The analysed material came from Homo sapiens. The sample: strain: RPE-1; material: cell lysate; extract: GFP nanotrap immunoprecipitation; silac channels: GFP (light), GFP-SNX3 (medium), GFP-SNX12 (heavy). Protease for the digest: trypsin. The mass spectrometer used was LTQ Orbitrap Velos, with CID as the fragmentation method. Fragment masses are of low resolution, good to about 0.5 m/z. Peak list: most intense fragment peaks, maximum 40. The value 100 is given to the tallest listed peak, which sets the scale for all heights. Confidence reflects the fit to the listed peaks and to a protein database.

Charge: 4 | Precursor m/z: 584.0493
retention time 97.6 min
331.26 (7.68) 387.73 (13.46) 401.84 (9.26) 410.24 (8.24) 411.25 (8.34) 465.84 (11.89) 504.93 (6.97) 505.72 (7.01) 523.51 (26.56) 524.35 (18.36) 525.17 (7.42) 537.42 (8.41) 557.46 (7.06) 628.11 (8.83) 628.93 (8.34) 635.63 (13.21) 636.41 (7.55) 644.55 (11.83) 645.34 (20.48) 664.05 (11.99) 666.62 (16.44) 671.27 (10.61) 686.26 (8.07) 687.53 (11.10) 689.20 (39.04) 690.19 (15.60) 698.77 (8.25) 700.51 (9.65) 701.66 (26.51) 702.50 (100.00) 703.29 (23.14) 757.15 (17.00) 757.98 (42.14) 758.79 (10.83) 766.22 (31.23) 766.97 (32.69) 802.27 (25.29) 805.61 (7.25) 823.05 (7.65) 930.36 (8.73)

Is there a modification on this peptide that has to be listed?
Modified: yes (carbamidomethylation on C1, a SILAC label on K13 and a SILAC label on K19).

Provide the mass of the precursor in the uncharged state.
2332.168 Da, calculated as (m/z − 1.00728) × 4.

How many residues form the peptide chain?
19 amino acid residues.

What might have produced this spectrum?
- C[Carbamidomethyl]LHMFLQDEIIDK[Label:2H(4)]SYTPSK[Label:2H(4)]	99%

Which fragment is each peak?
y6 at 686.26; y11++ at 645.34; y12++ +D at 702.50; y13++ +Q at 766.22; y14++ +L at 823.05; y17+++ +HMF at 687.53; b3 +C[Carbamidomethyl]LH at 411.25; b5 +MF at 689.20; b6 +L at 802.27; b6++ at 401.84; b7 +Q at 930.36; b7++ at 465.84; b10++ +DEI at 644.55; b5-H2O at 671.27; b8++ or y9++ at 523.51; b5 13C at 690.19

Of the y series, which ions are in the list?
y6, y11, y12, y13, y14 and y17.

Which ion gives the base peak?
The m/z 702.50 peak is y12++, meaning the last 12 residues (DEIIDKSYTPSK), charge 2+.